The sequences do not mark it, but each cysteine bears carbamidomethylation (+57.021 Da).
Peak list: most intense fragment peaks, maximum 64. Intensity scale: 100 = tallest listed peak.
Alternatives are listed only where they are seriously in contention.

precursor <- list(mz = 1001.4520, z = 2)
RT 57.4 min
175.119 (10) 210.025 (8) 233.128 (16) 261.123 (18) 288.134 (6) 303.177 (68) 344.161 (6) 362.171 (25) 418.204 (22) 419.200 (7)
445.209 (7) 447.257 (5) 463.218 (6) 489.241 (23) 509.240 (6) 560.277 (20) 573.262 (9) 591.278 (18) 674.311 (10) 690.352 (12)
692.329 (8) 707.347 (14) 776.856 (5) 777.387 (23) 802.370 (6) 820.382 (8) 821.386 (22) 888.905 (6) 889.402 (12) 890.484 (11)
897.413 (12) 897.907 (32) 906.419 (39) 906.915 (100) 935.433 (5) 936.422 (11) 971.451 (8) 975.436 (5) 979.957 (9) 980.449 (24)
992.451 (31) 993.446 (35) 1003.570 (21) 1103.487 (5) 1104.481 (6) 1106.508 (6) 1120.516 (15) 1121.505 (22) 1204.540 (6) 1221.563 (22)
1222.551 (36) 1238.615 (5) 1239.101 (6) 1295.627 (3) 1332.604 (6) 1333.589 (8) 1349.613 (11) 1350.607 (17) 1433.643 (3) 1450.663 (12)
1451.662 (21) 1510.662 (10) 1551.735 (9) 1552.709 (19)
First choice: [+43.0058]-FPYTTQTQGNNFAADQR
How sure: fairly confident, 90%
Modifications: carbamylation on the N-terminus
Monoisotopic mass: 2000.8977 Da
Intensity explained: 56%
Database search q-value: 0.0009
Order taken from the database: Y3-T4
Ions assigned:
175.119 (10) [y1] 210.025 (8) [unassigned] 233.128 (16) [internal PY-CO] 261.123 (18) [internal PY] 288.134 (6) [b2] 303.177 (68) [y2] 344.161 (6) [internal PYT-H2O] 362.171 (25) [internal PYT] 418.204 (22) [y3] 419.200 (7) [unassigned]
445.209 (7) [unassigned] 447.257 (5) [unassigned] 463.218 (6) [internal PYTT] 489.241 (23) [y4] 509.240 (6) [unassigned] 560.277 (20) [y5] 573.262 (9) [unassigned] 591.278 (18) [internal PYTTQ] 674.311 (10) [unassigned] 690.352 (12) [unassigned]
692.329 (8) [internal PYTTQT] 707.347 (14) [y6] 776.856 (5) [unassigned] 777.387 (23) [unassigned] 802.370 (6) [unassigned] 820.382 (8) [unassigned] 821.386 (22) [y7] 888.905 (6) [unassigned] 889.402 (12) [unassigned] 890.484 (11) [unassigned]
897.413 (12) [y16-H2O++] 897.907 (32) [y16-NH3++] 906.419 (39) [y16++] 906.915 (100) [unassigned] 935.433 (5) [y8] 936.422 (11) [unassigned] 971.451 (8) [unassigned] 975.436 (5) [y9-NH3] 979.957 (9) [unassigned] 980.449 (24) [unassigned]
992.451 (31) [y9] 993.446 (35) [y9 isotope] 1003.570 (21) [unassigned] 1103.487 (5) [y10-NH3] 1104.481 (6) [y10-NH3 isotope] 1106.508 (6) [unassigned] 1120.516 (15) [y10] 1121.505 (22) [unassigned] 1204.540 (6) [y11-NH3] 1221.563 (22) [y11]
1222.551 (36) [unassigned] 1238.615 (5) [unassigned] 1239.101 (6) [unassigned] 1295.627 (3) [unassigned] 1332.604 (6) [unassigned] 1333.589 (8) [unassigned] 1349.613 (11) [y12] 1350.607 (17) [y12 isotope] 1433.643 (3) [y13-NH3] 1450.663 (12) [y13]
1451.662 (21) [y13 isotope] 1510.662 (10) [unassigned] 1551.735 (9) [unassigned] 1552.709 (19) [unassigned]

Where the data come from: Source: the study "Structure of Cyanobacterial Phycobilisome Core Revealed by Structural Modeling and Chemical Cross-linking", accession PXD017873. The sample was sourced from Synechocystis sp. PCC 6803 substr. GT-S. Sample details: treatment: BS3 chemical cross-linking. Peptides were produced with trypsin as the protease. The instrument in this experiment was Q Exactive HF.